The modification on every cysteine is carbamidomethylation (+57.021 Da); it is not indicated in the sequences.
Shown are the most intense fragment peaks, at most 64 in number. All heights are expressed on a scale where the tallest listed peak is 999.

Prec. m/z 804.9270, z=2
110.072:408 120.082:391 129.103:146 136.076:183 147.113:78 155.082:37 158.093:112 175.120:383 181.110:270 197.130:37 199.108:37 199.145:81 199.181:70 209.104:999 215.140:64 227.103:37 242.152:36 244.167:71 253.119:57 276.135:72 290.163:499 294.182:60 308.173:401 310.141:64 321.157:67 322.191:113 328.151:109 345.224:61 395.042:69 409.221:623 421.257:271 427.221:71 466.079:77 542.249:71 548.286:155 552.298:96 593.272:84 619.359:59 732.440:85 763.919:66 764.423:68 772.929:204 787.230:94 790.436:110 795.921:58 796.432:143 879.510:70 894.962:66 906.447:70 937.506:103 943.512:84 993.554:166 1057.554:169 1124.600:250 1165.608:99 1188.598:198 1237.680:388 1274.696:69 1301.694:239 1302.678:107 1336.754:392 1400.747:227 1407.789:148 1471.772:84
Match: HAVLMNFLFTM(ox)LR
Conf.: 99%
Modifications: oxidation on M11 | Elemental formula: C74H117N19O17S2 | Calculated monoisotopic mass: 1607.8316 Da | Mass error: +4.9 ppm | Explained intensity: 62% | Bonds covered: 6 of 12 | Protein: Coatomer subunit gamma-1 (COPG1, Q9Y678) | Location: 394-406 | Observed mass: 1607.839 Da
Ions assigned: {"immonium H": 110.072, "immonium F": 120.082, "y1-NH3": 158.093, "y1": 175.120, "a2": 181.110, "b2": 209.104, "b3-H2O": 290.163, "b3": 308.173, "b4": 421.257, "b5": 552.298, "y5-CH4SO": 619.359, "y6-CH4SO": 732.440, "parent-CH4SO++": 772.929, "parent-H2O++": 795.921, "y7-CH4SO": 879.510, "y7": 943.512, "y8-CH4SO": 993.554, "y8": 1057.554, "y9-CH4SO": 1124.600, "y9": 1188.598, "y10-CH4SO": 1237.680, "y11-CH4SO": 1336.754, "y11": 1400.747, "y12-CH4SO": 1407.789}

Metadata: Biological source: Homo sapiens. The proteins were cleaved with trypsin. Fragmentation mode: HCD.